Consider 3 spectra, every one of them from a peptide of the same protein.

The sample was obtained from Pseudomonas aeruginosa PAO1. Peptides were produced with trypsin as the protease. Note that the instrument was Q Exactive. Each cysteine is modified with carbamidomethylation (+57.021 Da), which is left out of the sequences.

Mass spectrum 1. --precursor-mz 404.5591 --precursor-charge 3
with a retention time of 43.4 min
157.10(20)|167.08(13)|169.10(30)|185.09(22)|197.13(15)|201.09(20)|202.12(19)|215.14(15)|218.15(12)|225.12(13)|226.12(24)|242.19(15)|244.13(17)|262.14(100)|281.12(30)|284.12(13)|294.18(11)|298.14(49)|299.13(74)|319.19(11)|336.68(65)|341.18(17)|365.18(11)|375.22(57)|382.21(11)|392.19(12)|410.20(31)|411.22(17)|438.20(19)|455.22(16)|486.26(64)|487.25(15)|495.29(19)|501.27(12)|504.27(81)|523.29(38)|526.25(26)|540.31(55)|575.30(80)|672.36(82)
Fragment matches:
* 262.14 = y2 +DK
* 375.22 = y3 +L
* 504.27 = y4 +E
* 575.30 = y5 +A
* 672.36 = y6 +P
* 336.68 = y6++
* 242.19 = b2 +LK
* 540.31 = b5 +PSN
* 319.19 = b6++ +P
* 244.13 = y2-H2O
* 486.26 = y4-H2O
* 523.29 = b5-NH3
* 157.10 = internal-PS-CO
* 167.08 = internal-PS-H2O
* 169.10 = internal-PA
* 185.09 = internal-PS
* 201.09 = internal-AE
* 281.12 = internal-PSN-H2O
* 298.14 = internal-PAE
* 299.13 = internal-PSN
* 411.22 = internal-PAEL
* 526.25 = internal-PAELD
Best hit: LKPSNPAELDK - high

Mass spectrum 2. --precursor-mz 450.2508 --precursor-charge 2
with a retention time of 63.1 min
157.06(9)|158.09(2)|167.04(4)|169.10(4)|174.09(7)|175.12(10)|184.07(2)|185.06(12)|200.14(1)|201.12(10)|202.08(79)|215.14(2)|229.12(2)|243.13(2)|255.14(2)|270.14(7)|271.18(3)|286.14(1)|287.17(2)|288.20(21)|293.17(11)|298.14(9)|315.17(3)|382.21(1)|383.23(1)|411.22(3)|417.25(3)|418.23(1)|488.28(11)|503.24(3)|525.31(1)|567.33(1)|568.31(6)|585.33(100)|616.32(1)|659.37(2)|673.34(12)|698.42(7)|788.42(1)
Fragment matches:
* 175.12 = y1 +R
* 288.20 = y2 +L
* 417.25 = y3 +E
* 488.28 = y4 +A
* 585.33 = y5 +P
* 293.17 = y5++
* 698.42 = y6 +I
* 202.08 = b2 +SN
* 315.17 = b3 +I
* 158.09 = y1-NH3
* 271.18 = y2-NH3
* 567.33 = y5-H2O
* 568.31 = y5-NH3
* 184.07 = b2-H2O
* 185.06 = b2-NH3
* 298.14 = b3-NH3
* 174.09 = a2
* 287.17 = a3
* 169.10 = internal-PA
* 215.14 = internal-EL-CO
* 243.13 = internal-EL
* 411.22 = internal-IPAE
Best hit: SNIPAELR - high
Probable co-eluting peptide: DIGLACPR (2+, m/z 451.23): b2 229.12, b3 286.14, y4 503.24, y5 616.32, y6 673.34

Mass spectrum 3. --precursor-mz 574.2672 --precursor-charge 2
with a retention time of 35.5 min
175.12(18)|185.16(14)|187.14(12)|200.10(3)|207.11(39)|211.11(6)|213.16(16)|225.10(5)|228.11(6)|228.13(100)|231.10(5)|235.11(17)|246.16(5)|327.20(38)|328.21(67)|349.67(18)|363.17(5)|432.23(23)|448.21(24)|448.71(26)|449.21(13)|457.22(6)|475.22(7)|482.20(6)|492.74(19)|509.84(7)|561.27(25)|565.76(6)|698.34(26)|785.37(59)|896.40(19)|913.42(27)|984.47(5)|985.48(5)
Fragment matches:
* 175.12 = y1 +R
* 246.16 = y2 +A
* 432.23 = y3 +W
* 561.27 = y4 +E
* 698.34 = y5 +H
* 349.67 = y5++
* 785.37 = y6 +S
* 913.42 = y7 +Q
* 457.22 = y7++
* 984.47 = y8 +A
* 492.74 = y8++
* 235.11 = b2 +YA
* 363.17 = b3 +Q
* 896.40 = y7-NH3
* 448.21 = y7-H2O++
* 207.11 = a2
* 200.10 = internal-AQ
* 225.10 = internal-SH
* 482.20 = internal-QSHE
* 448.71 = y7-H2O++ M+1
Best hit: YAQSHEWAR - high

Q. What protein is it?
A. Glycine cleavage system H protein 2 (gcvH2, Q9HTX6).

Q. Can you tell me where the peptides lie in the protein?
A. SNIPAELR (2-9), YAQSHEWAR (10-18), LKPSNPAELDK (104-114).

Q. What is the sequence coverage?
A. Covered residues: 28/129 (22%).